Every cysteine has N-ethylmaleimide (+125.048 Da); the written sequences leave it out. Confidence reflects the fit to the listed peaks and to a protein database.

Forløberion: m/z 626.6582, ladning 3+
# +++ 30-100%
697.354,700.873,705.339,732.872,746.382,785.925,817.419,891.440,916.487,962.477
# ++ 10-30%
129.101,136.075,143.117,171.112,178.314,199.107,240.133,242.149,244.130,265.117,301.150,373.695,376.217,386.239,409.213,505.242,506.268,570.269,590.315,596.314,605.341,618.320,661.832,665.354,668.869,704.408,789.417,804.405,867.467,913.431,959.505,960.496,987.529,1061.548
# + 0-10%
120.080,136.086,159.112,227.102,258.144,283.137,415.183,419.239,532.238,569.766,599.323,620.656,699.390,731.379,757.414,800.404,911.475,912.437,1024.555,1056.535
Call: KGDGFLQAVASVDDVTQK, probability 0.99
Modified residues: none; Chemical formula: C81H132N22O29; Theoretical neutral mass: 1876.9531 Da; Share of listed intensity explained: 53%; Backbone bonds with an ion: 11 of 17; Residues the ladder does not order: K1-D3, G4-F5, D14-V15, T16-K18
Peak identities:
m/z 120.080: imm F
m/z 129.101: y1-H2O+
m/z 143.117: internal AV-CO
m/z 171.112: internal AV
m/z 242.149: internal LQ
m/z 258.144: y2-NH3+
m/z 283.137: b3-H2O+
m/z 301.150: b3+
m/z 373.695: b7++
m/z 376.217: y3+
m/z 409.213: b8++
m/z 505.242: b5+
m/z 590.315: y5+
m/z 618.320: b6+
m/z 620.656: p-H2O+++
m/z 705.339: y6+
m/z 746.382: b7+
m/z 789.417: y15++
m/z 804.405: y7+
m/z 817.419: b8+
m/z 891.440: y8+
m/z 916.487: b9+
m/z 962.477: y9+
m/z 987.529: b10+
m/z 1056.535: b11-H2O+
m/z 1061.548: y10+

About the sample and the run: The study's record names Yarrowia lipolytica and Rhodotorula toruloides. Conditions of this sample: strain: IFO0880; material: cells; method: label-free data-dependent acquisition, Orbitrap Fusion Lumos. The sample was digested using trypsin. Dissociation method: HCD.